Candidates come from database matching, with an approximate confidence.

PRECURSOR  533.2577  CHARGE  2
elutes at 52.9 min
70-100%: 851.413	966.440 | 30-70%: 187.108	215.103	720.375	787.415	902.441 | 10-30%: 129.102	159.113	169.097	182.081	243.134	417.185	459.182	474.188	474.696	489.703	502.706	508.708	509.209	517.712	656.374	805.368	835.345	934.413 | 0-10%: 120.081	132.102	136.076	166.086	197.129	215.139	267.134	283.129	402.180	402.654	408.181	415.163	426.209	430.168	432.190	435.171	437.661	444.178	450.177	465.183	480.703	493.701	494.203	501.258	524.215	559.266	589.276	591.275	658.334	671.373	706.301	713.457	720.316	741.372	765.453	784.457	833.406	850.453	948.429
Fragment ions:
132.102 y_1
408.181 y_3
720.375 y_6
851.413 y_7
426.209 y_7^2+
966.440 y_8
215.103 b_2
559.266 b_5
658.334 b_6
805.368 b_7
934.413 b_8
243.134 y_2-H2O
656.374 y_6-CH4SO
787.415 y_7-CH4SO
833.406 y_7-H2O
902.441 y_8-CH4SO
948.429 y_8-H2O
741.372 b_7-CH4SO
187.108 a_2
501.258 p-CH4SO^2+
Best hit: VDMGRVM(ox)EL (99%)
Precursor mass error: +1.3 ppm
Cleavages seen: 7 of 8
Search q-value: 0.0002
Precursor neutral mass: 1064.501 Da
Order not fixed by the main ion series: G4-R5

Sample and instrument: Source organism: Homo sapiens. Conditions of this sample: extract: HLA-I bound peptides (immunoprecipitation). No protease was added before measurement. Spectra were recorded on Orbitrap Fusion Lumos using HCD fragmentation.